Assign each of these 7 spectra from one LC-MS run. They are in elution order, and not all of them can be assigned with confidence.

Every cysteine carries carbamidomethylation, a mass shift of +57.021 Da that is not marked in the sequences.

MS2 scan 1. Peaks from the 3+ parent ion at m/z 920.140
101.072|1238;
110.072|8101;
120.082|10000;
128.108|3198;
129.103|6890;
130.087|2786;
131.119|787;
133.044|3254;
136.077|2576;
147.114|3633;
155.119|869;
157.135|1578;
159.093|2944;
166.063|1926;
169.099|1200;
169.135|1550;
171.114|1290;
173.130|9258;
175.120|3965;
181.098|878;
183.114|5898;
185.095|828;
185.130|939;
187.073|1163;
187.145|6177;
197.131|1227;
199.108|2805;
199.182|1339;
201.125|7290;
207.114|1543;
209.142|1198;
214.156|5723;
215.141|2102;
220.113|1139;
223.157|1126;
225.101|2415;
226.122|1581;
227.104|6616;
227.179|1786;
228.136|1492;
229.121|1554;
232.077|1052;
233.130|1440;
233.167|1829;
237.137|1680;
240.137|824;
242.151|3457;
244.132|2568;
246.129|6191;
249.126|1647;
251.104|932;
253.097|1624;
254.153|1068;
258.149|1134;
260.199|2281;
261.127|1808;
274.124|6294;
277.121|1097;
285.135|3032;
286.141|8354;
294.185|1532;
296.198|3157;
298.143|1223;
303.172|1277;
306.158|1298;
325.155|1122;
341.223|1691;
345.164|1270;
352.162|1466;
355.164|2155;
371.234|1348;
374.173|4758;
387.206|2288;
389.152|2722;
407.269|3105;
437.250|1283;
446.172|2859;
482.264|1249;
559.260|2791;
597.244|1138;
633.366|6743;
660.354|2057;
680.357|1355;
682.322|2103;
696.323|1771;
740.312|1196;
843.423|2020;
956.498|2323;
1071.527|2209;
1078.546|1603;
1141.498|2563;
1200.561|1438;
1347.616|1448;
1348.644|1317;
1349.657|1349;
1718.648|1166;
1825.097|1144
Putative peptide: VTLGDLCLLACLDHVDKSDPEFLK
Confidence in the match: 0.90
Matched intensity: 42%
Annotation: 147.11 = y1 +K, 260.20 = y2 +L, 407.27 = y3 +F, 633.37 = y5 +PE, 482.26 = y8^2 +KSD, 1078.55 = y9 +D, 201.13 = b2 +VT, 371.23 = b4 +LG, 129.10 = y1-H2O, 130.09 = y1-NH3, 1071.53 = y18-H2O^2, 183.11 = b2-H2O, 296.20 = b3-H2O, 173.13 = a2, 286.14 = internal LGD, 345.16 = internal LAC, 352.16 = internal DHV, 374.17 = internal PEF, 387.21 = internal LCL, 389.15 = internal DLC, 446.17 = internal GDLC, 110.07 = imm H, 120.08 = imm F, 133.04 = imm C(cam)

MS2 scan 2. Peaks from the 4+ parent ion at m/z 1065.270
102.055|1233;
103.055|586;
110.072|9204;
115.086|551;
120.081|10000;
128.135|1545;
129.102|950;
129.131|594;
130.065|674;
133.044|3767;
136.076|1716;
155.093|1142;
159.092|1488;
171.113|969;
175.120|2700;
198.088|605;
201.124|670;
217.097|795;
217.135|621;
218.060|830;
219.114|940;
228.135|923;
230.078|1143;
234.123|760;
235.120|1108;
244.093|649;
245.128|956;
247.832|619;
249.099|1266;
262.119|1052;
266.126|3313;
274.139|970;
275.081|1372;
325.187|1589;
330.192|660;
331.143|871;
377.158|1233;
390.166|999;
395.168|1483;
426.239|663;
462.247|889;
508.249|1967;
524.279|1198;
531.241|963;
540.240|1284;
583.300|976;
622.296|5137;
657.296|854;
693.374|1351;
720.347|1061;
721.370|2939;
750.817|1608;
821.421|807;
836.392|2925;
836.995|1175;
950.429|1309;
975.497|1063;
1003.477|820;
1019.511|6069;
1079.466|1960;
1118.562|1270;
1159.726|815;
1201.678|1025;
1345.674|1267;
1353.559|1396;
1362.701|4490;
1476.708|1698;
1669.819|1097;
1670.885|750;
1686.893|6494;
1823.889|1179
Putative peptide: HQELNVDNECNFFACGISSVIHPLNPFVPTTHFNFR
Confidence in the match: 0.99
Matched intensity: 81%
Annotation: 175.12 = y1 +R, 583.30 = y4 +FNF, 720.35 = y5 +H, 821.42 = y6 +T, 1019.51 = y8 +PT, 1118.56 = y9 +V, 1362.70 = y11 +PF, 1686.89 = y14 +PLN, 266.13 = b2 +HQ, 395.17 = b3 +E, 198.09 = b3^2, 508.25 = b4 +L, 622.30 = b5 +N, 721.37 = b6 +V, 836.39 = b7 +D, 950.43 = b8 +N, 1079.47 = b9 +E, 540.24 = b9^2, 1353.56 = b11 +CN, 750.82 = b12^2 +F, 1345.67 = y11-NH3, 1669.82 = y14-NH3, 249.10 = b2-NH3, 377.16 = b3-H2O, 531.24 = b9-H2O^2, 693.37 = a6, 171.11 = internal GI, 201.12 = internal IS, 217.14 = internal PF-CO, 218.06 = internal CG, 219.11 = internal FA, 228.14 = internal LN, 230.08 = internal DN, 234.12 = internal NF-CO, 235.12 = internal HP, 244.09 = internal NE, 245.13 = internal PF, 262.12 = internal NF, 274.14 = internal SSV, 275.08 = internal CN, 325.19 = internal PLN, 331.14 = internal CGI, 462.25 = internal HPLN, 102.06 = imm E, 110.07 = imm H, 120.08 = imm F, 133.04 = imm C(cam)

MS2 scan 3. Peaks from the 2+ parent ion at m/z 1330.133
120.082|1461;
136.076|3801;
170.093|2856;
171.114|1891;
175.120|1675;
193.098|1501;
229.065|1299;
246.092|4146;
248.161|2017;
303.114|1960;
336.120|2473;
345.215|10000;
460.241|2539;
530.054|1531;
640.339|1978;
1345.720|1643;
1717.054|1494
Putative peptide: NMGYDALNDTYVDMLEAGIIDPTK
Confidence in the match: 0.60
Other contenders: anything else (prob. 0.40)
Annotation: 248.16 = y2 +TK, 345.22 = y3 +P, 460.24 = y4 +D, 246.09 = b2 +NM, 303.11 = b3 +G, 229.07 = b2-NH3, 171.11 = internal GI, 336.12 = internal GYD, 136.08 = imm Y

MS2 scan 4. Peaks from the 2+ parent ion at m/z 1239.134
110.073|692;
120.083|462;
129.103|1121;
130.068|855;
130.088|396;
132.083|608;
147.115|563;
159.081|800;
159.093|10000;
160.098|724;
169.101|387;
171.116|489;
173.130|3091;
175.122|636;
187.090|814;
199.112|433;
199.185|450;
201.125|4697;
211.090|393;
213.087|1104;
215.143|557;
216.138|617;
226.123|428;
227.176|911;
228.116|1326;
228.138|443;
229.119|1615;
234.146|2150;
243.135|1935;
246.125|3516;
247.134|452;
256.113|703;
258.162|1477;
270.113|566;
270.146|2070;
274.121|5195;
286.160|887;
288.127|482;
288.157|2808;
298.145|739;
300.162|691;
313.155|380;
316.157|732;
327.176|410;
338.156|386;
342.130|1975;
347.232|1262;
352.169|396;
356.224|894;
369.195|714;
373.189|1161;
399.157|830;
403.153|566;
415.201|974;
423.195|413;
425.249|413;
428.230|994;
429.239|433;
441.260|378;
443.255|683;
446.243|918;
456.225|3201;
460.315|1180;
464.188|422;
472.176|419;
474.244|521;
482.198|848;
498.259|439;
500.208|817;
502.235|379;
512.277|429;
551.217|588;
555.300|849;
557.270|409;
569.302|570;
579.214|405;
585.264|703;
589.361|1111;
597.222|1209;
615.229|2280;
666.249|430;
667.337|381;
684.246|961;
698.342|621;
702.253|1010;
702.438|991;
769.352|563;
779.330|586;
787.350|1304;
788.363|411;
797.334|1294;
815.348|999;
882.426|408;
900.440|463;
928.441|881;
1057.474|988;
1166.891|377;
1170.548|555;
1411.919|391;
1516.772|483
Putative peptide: SLSWVEASTPDEGTDSLLELLSK
Confidence in the match: 0.90
Matched intensity: 44%
Annotation: 147.12 = y1 +K, 234.15 = y2 +S, 347.23 = y3 +L, 460.32 = y4 +L, 589.36 = y5 +E, 702.44 = y6 +L, 1516.77 = y14, 201.13 = b2 +SL, 288.16 = b3 +S, 474.24 = b4 +W, 129.10 = y1-H2O, 130.09 = y1-NH3, 216.14 = y2-H2O, 270.15 = b3-H2O, 456.23 = b4-H2O, 555.30 = b5-H2O, 173.13 = a2, 446.24 = a4, 342.13 = internal PDE, 373.19 = internal SWV, 415.20 = internal WVE, 429.24 = internal DSLL, 443.26 = internal SLLE, 502.24 = internal SWVE, 615.23 = internal PDEGTD, 159.09 = imm W

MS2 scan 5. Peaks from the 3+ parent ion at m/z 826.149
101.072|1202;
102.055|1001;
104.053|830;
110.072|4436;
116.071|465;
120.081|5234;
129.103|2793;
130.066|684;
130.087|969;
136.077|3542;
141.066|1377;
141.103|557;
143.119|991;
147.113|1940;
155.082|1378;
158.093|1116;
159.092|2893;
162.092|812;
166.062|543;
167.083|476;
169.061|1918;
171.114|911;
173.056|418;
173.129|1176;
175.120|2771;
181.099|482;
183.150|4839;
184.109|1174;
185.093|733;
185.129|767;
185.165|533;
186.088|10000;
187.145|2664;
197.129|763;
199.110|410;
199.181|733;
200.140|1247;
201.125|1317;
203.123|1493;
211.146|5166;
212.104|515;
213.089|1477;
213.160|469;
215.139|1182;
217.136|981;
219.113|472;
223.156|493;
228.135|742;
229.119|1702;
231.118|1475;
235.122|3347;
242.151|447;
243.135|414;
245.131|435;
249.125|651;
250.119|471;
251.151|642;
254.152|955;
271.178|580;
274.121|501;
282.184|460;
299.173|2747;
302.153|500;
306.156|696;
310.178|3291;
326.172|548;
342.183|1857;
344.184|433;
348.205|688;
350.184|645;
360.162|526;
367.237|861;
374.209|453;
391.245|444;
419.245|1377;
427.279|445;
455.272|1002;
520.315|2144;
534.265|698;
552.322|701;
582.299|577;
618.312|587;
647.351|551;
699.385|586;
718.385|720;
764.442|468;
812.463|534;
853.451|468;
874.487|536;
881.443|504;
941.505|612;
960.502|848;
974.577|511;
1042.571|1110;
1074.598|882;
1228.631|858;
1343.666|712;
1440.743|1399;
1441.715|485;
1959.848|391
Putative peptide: ANLIDIAPHLAYPLPIMLPIYK
Confidence in the match: 0.90
Matched intensity: 34%
Annotation: 147.11 = y1 +K, 310.18 = y2 +Y, 520.32 = y4 +PI, 764.44 = y6 +ML, 974.58 = y8 +PI, 186.09 = b2 +AN, 299.17 = b3 +L, 129.10 = y1-H2O, 130.09 = y1-NH3, 374.21 = y6-NH3^2, 169.06 = b2-NH3, 158.09 = a2, 271.18 = a3, 282.18 = internal IAP, 306.16 = internal APH, 348.21 = internal PHL, 419.25 = internal IAPH, 455.27 = internal LPIM, 552.32 = internal PLPIM, 104.05 = imm M, 110.07 = imm H, 136.08 = imm Y

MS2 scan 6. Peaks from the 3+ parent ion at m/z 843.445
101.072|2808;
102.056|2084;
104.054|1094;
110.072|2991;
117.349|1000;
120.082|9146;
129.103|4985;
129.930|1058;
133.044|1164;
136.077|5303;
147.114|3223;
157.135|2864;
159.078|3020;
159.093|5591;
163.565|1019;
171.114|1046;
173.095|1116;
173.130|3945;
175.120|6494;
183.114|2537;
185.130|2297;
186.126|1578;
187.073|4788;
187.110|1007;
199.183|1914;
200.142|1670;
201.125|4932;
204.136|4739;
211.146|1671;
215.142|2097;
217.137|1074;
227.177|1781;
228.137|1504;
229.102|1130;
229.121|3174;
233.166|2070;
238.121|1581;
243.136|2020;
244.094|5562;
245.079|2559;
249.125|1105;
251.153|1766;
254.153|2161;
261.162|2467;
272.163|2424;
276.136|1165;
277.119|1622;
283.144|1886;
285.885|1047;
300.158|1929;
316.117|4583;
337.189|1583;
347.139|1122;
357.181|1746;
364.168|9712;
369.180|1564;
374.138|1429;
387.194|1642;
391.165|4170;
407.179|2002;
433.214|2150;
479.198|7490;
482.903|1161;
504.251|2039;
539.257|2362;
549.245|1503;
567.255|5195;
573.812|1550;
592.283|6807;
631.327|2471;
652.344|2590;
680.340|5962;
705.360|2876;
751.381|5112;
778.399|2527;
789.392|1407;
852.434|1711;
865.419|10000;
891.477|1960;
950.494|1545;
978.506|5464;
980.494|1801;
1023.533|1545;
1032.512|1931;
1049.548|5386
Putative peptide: ATQEHLANLAISALDQFILDCGK
Confidence in the match: 0.99
Matched intensity: 72%
Annotation: 147.11 = y1 +K, 204.14 = y2 +G, 364.17 = y3 +C, 479.20 = y4 +D, 592.28 = y5 +L, 705.36 = y6 +I, 852.43 = y7 +F, 980.49 = y8 +Q, 173.10 = b2 +AT, 567.26 = b5 +QEH, 680.34 = b6 +L, 751.38 = b7 +A, 865.42 = b8 +N, 433.21 = b8^2, 978.51 = b9 +L, 1049.55 = b10 +A, 129.10 = y1-H2O, 186.13 = y2-H2O, 187.11 = y2-NH3, 347.14 = y3-NH3, 539.26 = y9-H2O^2, 631.33 = y11-H2O^2, 283.14 = b3-H2O, 549.25 = b5-H2O, 1032.51 = b10-NH3, 652.34 = b13-NH3^2, 157.14 = internal LA-CO, 159.08 = internal SA, 173.13 = internal IS-CO, 183.11 = internal IS-H2O, 185.13 = internal LA, 199.18 = internal IL-CO, 200.14 = internal NL-CO, 201.13 = internal IS, 227.18 = internal IL, 228.14 = internal NL, 229.12 = internal LD, 233.17 = internal FI-CO, 244.09 = internal DQ, 251.15 = internal HL, 254.15 = internal AIS-H2O, 261.16 = internal FI, 272.16 = internal AIS, 276.14 = internal QF, 300.16 = internal ALD, 357.18 = internal LDQ, 391.17 = internal DQF, 504.25 = internal LDQF, 101.07 = imm Q, 102.06 = imm E, 110.07 = imm H, 120.08 = imm F, 133.04 = imm C(cam)

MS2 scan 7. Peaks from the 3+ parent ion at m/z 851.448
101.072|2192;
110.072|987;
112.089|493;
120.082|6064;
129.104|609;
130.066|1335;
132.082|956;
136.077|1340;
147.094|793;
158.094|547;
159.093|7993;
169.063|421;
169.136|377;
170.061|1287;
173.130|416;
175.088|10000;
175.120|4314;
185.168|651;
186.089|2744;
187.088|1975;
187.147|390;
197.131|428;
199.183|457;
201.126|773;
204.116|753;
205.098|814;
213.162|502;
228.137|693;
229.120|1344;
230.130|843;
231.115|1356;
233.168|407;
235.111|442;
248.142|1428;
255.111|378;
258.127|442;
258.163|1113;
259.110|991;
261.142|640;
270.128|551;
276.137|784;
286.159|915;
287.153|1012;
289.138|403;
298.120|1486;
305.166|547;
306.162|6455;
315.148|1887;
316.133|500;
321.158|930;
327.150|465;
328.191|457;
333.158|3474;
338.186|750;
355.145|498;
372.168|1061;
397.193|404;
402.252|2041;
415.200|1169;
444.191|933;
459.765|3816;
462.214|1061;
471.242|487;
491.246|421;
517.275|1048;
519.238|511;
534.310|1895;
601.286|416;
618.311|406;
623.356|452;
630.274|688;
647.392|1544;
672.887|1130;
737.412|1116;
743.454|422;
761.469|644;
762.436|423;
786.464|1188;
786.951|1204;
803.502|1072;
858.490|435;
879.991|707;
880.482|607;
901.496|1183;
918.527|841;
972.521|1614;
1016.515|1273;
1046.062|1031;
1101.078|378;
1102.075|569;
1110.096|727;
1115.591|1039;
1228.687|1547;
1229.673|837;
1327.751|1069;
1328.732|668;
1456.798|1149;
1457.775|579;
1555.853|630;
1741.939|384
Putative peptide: FWQFGQWVEVLVDDRLPVYR
Confidence in the match: 0.98
Matched intensity: 68%
Annotation: 175.12 = y1 +R, 338.19 = y2 +Y, 534.31 = y4 +PV, 647.39 = y5 +L, 803.50 = y6 +R, 402.25 = y6^2, 918.53 = y7 +D, 459.77 = y7^2, 517.28 = y8^2 +D, 623.36 = y10^2 +LV, 672.89 = y11^2 +V, 737.41 = y12^2 +E, 786.95 = y13^2 +V, 879.99 = y14^2 +W, 972.52 = y16^2 +GQ, 1046.06 = y17^2 +F, 1110.10 = y18^2 +Q, 462.21 = b3 +FWQ, 158.09 = y1-NH3, 321.16 = y2-NH3, 786.46 = y6-NH3, 901.50 = y7-NH3, 1016.52 = y8-NH3, 1115.59 = y9-NH3, 1228.69 = y10-NH3, 1327.75 = y11-NH3, 1456.80 = y12-NH3, 1555.85 = y13-NH3, 1741.94 = y14-NH3, 1101.08 = y18-H2O^2, 306.16 = a2, 169.14 = internal PV-CO, 185.17 = internal VL-CO, 186.09 = internal GQ, 197.13 = internal PV, 201.13 = internal VE-CO, 205.10 = internal FG, 213.16 = internal VL, 229.12 = internal VE, 248.14 = internal QF-CO, 258.16 = internal WV-CO, 276.14 = internal QF, 286.16 = internal WV, 287.15 = internal WQ-CO, 315.15 = internal WQ, 328.19 = internal VEV, 333.16 = internal QFG, 372.17 = internal GQW, 397.19 = internal WVE-H2O, 415.20 = internal WVE, 471.24 = internal GQWV, 519.24 = internal WQFG, 101.07 = imm Q, 112.09 = imm R-NH3, 120.08 = imm F, 136.08 = imm Y, 159.09 = imm W

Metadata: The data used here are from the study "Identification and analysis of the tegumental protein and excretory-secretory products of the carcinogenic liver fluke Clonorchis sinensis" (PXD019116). The study's record names Rattus norvegicus and Clonorchis sinensis. Proteome characterisation of adult Clonorchis sinensis liver flukes, a carcinogenic parasite, to find excretory-secretory products, tegument proteins and outer surface proteins. Three fractions were each analysed once: 6-h culture supernatant, sequentially extracted tegument, and surface-biotinylated proteins purified by streptavidin. Conditions of this sample: time: adult stage. Enzymatic digestion was performed using trypsin. The spectra were recorded on LTQ Orbitrap Elite.